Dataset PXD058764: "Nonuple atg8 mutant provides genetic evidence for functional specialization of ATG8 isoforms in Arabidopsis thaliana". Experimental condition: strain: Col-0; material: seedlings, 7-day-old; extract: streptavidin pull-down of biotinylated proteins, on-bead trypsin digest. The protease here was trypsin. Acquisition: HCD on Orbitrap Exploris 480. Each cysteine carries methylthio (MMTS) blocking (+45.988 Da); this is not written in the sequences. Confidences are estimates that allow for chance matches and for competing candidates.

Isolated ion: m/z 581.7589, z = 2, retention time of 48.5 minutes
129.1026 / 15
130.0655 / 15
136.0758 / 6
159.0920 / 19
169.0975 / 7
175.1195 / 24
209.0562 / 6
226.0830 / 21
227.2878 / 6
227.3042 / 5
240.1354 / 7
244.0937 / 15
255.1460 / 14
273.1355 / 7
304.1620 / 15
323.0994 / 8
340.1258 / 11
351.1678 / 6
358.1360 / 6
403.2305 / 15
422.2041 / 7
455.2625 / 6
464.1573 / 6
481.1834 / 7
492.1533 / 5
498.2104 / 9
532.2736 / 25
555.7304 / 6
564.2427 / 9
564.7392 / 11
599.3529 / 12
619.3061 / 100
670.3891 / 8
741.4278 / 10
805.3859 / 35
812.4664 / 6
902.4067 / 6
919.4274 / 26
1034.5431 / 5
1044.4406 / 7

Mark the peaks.
- y5+, 619.3061
- y6+, 805.3859
- y7+, 919.4274
- y4+, 532.2736
- y1+, 175.1195
- b2-H2O+, 226.0830
- imm. W, 159.0920
- y2+, 304.1620
- b2+, 244.0937
- y3+, 403.2305
- b3-H2O+, 340.1258
- b3+, 358.1360
- y7-NH3+, 902.4067

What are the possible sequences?
1) ENNWSEVER: 0.99